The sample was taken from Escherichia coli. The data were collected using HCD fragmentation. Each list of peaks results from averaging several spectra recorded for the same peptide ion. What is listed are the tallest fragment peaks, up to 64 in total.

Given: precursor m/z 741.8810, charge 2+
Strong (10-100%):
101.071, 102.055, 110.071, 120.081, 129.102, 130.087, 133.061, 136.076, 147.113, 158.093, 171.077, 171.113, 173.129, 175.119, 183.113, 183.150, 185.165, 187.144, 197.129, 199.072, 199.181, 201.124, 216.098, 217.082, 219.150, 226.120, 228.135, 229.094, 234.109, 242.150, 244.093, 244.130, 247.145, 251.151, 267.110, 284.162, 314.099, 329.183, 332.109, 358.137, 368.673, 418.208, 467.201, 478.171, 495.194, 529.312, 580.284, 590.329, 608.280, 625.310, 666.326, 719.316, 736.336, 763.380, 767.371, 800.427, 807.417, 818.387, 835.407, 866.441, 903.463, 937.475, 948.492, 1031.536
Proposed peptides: {"NNEHIQVITSLTN": 0.99}
Mods: none | Calculated monoisotopic mass: 1481.7474 Da | Bonds covered: 9 of 12 | From protein: PTS system mannitol-specific EIICBA component (mtlA, P00550) | Species: Escherichia coli | Residues whose order the peaks leave open: T9-L11
Ions assigned: 133.061 -> y1, 234.109 -> y2, 229.094 -> b2, 358.137 -> b3, 495.194 -> b4, 608.280 -> b5, 736.336 -> b6, 368.673 -> b6 2+, 835.407 -> b7, 418.208 -> b7 2+, 948.492 -> b8, 216.098 -> y2-H2O, 217.082 -> y2-NH3, 329.183 -> y3-H2O, 478.171 -> b4-NH3, 719.316 -> b6-NH3, 818.387 -> b7-NH3, 1031.536 -> b9-H2O, 467.201 -> a4, 580.284 -> a5, 807.417 -> a7, 173.129 -> int(SL-CO), 183.113 -> int(SL-H2O), 201.124 -> int(SL), 228.135 -> int(QV), 242.150 -> int(IQ), 244.093 -> int(NE), 251.151 -> int(HI), 267.110 -> int(EH), 101.071 -> Imm-Q, 102.055 -> Imm-E, 110.071 -> Imm-H